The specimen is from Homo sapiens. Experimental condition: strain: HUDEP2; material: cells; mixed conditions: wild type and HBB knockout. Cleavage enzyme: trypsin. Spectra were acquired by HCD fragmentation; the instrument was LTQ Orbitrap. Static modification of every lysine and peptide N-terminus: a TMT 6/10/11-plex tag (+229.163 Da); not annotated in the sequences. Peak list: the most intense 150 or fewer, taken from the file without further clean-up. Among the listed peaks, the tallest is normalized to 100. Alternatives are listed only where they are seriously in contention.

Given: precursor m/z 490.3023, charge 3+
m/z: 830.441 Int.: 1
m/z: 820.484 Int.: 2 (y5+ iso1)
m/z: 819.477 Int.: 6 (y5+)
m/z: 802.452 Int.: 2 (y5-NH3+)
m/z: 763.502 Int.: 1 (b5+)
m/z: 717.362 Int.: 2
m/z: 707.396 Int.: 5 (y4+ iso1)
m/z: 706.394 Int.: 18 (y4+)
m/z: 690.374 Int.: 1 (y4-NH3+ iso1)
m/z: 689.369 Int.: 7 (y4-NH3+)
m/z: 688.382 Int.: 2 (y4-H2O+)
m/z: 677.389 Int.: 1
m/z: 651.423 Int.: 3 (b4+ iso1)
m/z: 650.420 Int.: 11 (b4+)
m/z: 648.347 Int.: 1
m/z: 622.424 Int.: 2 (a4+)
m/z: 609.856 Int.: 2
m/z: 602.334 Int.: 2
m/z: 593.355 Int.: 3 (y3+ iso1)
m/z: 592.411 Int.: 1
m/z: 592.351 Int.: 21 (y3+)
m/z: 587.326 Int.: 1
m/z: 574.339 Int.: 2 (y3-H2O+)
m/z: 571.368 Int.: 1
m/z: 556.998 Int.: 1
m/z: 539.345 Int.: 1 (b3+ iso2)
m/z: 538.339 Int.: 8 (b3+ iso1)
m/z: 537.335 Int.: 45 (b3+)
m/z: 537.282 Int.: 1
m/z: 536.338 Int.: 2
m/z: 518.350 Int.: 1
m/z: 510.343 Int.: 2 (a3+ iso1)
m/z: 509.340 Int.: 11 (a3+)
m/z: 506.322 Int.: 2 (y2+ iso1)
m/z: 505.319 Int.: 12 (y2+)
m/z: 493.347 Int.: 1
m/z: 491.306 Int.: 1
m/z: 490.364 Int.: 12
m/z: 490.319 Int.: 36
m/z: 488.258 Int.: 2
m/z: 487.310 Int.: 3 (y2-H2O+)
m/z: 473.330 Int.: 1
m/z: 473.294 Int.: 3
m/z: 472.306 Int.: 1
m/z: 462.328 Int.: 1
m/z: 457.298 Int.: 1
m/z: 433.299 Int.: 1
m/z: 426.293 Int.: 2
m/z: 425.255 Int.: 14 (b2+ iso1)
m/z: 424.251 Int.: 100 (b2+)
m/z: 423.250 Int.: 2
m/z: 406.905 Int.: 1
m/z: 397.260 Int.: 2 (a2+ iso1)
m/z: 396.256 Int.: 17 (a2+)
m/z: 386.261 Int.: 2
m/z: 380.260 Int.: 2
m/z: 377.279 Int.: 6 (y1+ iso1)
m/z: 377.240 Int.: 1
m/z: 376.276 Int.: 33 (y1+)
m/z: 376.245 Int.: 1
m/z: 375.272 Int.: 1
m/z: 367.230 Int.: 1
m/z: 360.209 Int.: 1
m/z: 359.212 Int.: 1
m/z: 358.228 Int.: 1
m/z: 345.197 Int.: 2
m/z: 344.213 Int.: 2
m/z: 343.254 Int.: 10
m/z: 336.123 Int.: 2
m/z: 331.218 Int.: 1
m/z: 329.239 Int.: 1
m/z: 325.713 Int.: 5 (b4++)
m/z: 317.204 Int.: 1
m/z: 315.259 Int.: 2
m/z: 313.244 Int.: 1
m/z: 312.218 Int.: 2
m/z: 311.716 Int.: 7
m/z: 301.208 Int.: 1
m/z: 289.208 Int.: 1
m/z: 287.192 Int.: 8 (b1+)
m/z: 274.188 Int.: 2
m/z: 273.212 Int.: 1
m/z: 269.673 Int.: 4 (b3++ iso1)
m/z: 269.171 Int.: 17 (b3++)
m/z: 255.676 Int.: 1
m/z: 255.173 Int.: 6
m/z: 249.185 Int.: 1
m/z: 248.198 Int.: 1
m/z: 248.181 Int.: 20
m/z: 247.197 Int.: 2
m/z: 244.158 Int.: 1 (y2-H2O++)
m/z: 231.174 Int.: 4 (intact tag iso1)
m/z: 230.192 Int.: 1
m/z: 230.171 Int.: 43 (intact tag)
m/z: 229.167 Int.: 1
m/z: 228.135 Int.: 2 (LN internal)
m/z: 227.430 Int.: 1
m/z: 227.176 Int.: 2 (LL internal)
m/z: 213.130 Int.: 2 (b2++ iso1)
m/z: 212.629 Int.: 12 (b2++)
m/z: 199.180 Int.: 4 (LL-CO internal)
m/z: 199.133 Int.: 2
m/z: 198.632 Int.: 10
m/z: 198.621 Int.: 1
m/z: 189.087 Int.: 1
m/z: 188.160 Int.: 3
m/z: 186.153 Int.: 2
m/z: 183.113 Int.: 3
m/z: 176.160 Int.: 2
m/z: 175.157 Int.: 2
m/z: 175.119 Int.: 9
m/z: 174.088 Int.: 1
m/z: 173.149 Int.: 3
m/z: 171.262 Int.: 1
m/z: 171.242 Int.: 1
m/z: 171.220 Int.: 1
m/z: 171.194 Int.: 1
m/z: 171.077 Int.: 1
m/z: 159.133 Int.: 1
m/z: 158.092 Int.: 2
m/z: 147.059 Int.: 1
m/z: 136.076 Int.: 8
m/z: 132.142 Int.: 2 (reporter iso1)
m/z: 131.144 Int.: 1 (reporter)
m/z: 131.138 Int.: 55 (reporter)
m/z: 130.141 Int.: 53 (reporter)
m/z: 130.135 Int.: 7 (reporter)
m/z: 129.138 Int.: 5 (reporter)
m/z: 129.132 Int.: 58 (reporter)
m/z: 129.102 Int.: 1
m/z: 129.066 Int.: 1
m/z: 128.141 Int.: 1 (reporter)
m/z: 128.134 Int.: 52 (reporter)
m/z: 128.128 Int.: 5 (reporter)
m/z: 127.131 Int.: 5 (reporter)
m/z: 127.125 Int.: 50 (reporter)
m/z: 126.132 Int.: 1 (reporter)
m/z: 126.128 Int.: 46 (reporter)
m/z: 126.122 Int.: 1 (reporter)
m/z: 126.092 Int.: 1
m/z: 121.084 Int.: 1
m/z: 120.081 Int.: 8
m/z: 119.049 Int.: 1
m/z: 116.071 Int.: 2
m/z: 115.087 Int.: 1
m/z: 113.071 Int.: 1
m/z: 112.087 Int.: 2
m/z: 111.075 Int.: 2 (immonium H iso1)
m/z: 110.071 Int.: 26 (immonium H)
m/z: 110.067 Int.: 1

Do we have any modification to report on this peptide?
No, nothing to report.

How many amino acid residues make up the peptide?
Its length is 9 residues.

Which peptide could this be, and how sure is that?
GHLLLNSEK
Estimated probability: 99%

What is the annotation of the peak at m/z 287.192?
m/z 287.192, ion b1+, the first residue (G), charge 1+.

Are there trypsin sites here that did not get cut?
No.

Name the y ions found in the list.
y1, y2, y3, y4 and y5.

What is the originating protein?
Leucine--tRNA ligase, cytoplasmic (LARS1, Q9P2J5), residues 708 to 716.